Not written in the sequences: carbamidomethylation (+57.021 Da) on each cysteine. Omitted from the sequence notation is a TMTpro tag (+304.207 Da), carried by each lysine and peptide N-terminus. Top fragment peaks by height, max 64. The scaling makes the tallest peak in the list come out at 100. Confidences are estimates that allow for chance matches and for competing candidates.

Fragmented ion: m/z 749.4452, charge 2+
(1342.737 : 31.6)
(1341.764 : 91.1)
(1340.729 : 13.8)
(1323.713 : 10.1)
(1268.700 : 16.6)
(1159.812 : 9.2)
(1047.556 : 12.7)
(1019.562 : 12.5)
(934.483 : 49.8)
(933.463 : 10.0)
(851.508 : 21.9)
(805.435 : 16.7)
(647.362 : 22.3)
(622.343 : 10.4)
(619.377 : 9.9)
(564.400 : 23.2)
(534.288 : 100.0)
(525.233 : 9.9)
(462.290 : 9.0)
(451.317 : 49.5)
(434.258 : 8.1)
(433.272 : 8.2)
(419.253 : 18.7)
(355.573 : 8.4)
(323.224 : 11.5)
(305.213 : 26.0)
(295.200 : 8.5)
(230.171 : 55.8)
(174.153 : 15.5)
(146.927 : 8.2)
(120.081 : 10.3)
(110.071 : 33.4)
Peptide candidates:
1) NDITGELK | 99%
Modifications: only the fixed ones | Mass error: +4.2 ppm | Intensity explained: 49% | Cleavages seen: 6 of 7 | From protein: NAD(P)H dehydrogenase [quinone] 1 (Nqo1, Q64669) | Species: Mus musculus | Precursor neutral mass: 1496.876 Da | Order taken from the database: T4-G5
Peak labels: 305.213 is whole tag; 419.253 is b1; 451.317 is y1; 534.288 is b2; 564.400 is y2; 619.377 is a3; 647.362 is b3; 805.435 is b5; 851.508 is y5; 934.483 is b6; 1019.562 is a7; 1047.556 is b7

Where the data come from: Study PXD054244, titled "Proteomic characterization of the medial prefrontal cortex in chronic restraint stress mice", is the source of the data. The biological material was derived from Mus musculus. Medial prefrontal cortex lysed in SDS buffer with protease inhibitors, reduced with DTT, alkylated with iodoacetamide, acetone precipitated, digested, TMT labelled; LC-MS/MS on Orbitrap Fusion Lumos. Conditions of this sample: material: medial prefrontal cortex. Peptides were produced with trypsin as the protease. MS used: Orbitrap Fusion Lumos.